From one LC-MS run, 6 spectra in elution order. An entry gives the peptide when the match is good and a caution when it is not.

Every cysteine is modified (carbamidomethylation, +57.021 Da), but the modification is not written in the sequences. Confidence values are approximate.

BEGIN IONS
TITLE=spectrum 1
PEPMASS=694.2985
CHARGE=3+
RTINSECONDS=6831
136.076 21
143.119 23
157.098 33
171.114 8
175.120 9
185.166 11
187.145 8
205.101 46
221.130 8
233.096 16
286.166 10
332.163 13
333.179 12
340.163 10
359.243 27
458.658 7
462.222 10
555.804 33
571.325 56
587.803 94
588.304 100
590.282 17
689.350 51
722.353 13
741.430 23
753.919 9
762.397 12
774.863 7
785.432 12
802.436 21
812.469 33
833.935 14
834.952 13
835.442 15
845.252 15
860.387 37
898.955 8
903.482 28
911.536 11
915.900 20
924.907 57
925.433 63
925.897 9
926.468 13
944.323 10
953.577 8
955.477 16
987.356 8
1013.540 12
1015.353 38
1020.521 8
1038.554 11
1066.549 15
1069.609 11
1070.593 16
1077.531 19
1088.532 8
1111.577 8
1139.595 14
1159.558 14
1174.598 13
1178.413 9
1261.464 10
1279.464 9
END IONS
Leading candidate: TMEGDCEVAYTIVQEGEK with a sodium ion in place of a proton (+21.982 Da); the site is not settled, 0.90
Ion assignments: 924.91: y16++, 689.35: y6, 205.10: a2, 1015.35: b9, 860.39: y15++, 903.48: y8, 802.44: y7, 136.08: immonium Y, 915.90: y16-H2O++, 590.28: y5, 233.10: b2, 845.25: b7, 1066.55: y9, 333.18: y3, 944.32: b8, 1261.46: b11-H2O, 462.22: y4, 1178.41: b10, 1279.46: b11, 987.36: a9

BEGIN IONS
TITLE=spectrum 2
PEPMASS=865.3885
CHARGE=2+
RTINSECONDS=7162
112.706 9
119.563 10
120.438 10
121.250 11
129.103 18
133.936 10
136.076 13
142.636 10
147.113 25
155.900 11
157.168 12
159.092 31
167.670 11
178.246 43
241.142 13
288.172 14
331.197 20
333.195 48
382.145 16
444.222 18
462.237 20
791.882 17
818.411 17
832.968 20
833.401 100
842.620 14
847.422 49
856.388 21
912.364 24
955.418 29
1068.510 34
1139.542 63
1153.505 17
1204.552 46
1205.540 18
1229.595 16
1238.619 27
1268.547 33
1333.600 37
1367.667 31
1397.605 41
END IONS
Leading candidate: M(ox)SQEVAIDALGDEWK plus a sodium ion in place of a proton (+21.982 Da), site not determined, 0.90
Ion assignments: 833.40: precursor-CH4SO++, 1139.54: y10, 333.20: y2, 1204.55: b12-CH4SO, 1397.61: b13, 1333.60: b13-CH4SO, 1068.51: y9, 1268.55: b12, 159.09: immonium W, 1367.67: y12, 955.42: y8, 1238.62: y11, 147.11: y1, 912.36: b8, 856.39: precursor-H2O++, 462.24: y3, 129.10: y1-H2O, 444.22: y3-H2O, 818.41: y7, 791.88: y14++, 1153.51: b11

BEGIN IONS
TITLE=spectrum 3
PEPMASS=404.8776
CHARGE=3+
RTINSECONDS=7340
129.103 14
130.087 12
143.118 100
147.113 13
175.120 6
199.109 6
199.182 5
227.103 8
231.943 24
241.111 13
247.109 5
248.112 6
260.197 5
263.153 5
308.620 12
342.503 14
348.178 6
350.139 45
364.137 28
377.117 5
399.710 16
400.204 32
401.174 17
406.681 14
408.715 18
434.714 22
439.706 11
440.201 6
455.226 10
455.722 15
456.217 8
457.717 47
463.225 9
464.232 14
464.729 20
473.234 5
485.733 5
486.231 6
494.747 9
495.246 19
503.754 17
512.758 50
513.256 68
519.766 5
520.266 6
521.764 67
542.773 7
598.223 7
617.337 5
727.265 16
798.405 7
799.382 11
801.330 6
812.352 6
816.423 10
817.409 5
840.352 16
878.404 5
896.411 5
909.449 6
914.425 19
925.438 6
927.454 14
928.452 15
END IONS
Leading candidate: GIPEYELLIK with a calcium ion in place of two protons (+37.947 Da) (unlocalised), 0.90
Ion assignments: 143.12: a2, 513.26: y8-NH3++, 521.76: y8++, 512.76: y8-H2O++, 400.20: y6-NH3++, 464.73: y7-NH3++, 408.72: y6++, 727.27: b6, 399.71: y6-H2O++, 840.35: b7, 928.45: y7-NH3, 129.10: y1-H2O, 464.23: y7-H2O++, 927.45: y7-H2O, 147.11: y1, 130.09: y1-NH3, 816.42: y6, 227.10: internal PE, 798.41: y6-H2O, 199.11: internal PE-CO, 348.18: y8+++, 812.35: a7, 473.23: y7++, 260.20: y2

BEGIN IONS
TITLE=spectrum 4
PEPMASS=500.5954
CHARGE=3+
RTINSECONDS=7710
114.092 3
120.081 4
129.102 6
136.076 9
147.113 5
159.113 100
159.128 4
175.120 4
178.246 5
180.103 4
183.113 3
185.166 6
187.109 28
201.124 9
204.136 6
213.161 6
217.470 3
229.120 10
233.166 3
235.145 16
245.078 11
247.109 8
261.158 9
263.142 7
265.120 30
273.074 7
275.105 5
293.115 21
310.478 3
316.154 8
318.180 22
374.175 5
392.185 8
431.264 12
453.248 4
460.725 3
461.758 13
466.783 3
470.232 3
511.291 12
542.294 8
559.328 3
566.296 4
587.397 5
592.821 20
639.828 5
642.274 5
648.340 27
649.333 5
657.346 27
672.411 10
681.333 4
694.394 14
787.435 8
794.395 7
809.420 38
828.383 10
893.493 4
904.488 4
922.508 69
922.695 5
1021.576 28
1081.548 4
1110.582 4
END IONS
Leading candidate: SVEYVLDLQLGGGK and a sodium ion in place of a proton (+21.982 Da), position not fixed by the fragments, 0.90
Ion assignments: 159.11: a2, 922.51: y9, 809.42: y8, 265.12: internal EY-CO, 187.11: b2, 1021.58: y10, 648.34: y12-H2O++, 657.35: y12++, 318.18: y4, 293.12: internal EY, 592.82: y11++, 235.15: internal YV-CO, 461.76: y9++, 431.26: y5, 511.29: y10++, 828.38: b7, 672.41: y7, 229.12: internal VE, 201.12: internal VE-CO, 136.08: immonium Y, 261.16: y3, 392.19: internal VEY, 542.29: y6-NH3, 316.15: b3, 263.14: internal YV, 213.16: internal VL, 185.17: internal VL-CO, 129.10: y1-H2O, 204.14: y2, 147.11: y1, 374.18: internal VEY-H2O, 275.11: internal EY-H2O, 904.49: y9-H2O, 453.25: y9-NH3++, 559.33: y6

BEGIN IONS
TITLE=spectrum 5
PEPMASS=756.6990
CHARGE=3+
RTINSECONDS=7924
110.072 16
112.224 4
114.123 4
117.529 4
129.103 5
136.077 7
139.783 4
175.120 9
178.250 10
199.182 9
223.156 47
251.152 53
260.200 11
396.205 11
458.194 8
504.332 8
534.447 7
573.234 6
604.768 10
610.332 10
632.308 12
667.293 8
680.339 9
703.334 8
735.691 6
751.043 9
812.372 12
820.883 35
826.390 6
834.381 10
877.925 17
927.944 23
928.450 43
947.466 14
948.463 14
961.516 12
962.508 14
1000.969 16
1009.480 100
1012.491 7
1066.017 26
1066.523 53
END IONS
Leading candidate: KQCGFDSVTNAILMAGGEVDR, 0.80; or another sequence or form, 0.20
Ion assignments: 948.46: y9 iso1, 947.47: y9, 632.31: y6, 604.77: b11++, 834.38: y8, 175.12: y1, 703.33: y7

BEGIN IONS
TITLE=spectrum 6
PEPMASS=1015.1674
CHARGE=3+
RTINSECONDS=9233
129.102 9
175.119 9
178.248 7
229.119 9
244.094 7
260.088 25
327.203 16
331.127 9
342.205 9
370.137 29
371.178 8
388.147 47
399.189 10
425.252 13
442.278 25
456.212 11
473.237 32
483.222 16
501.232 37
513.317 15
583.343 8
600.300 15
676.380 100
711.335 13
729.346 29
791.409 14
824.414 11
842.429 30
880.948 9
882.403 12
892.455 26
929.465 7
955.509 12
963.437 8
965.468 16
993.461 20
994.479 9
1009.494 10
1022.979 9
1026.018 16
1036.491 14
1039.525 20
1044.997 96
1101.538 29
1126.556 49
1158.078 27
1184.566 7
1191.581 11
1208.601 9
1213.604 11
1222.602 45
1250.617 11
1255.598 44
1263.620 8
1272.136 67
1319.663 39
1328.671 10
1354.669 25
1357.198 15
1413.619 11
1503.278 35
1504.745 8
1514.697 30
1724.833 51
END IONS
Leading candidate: no confident match

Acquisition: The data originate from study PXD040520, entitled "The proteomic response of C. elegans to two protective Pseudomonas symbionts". Sample from Caenorhabditis elegans. Sample details: material: whole body; genotype: wild type; treatment: Pseudomonas lurida MYb11; time: 12 h post L4 (young adult); medium: peptone-free medium plates. Digestion: trypsin. Setup: Orbitrap Fusion Lumos, HCD.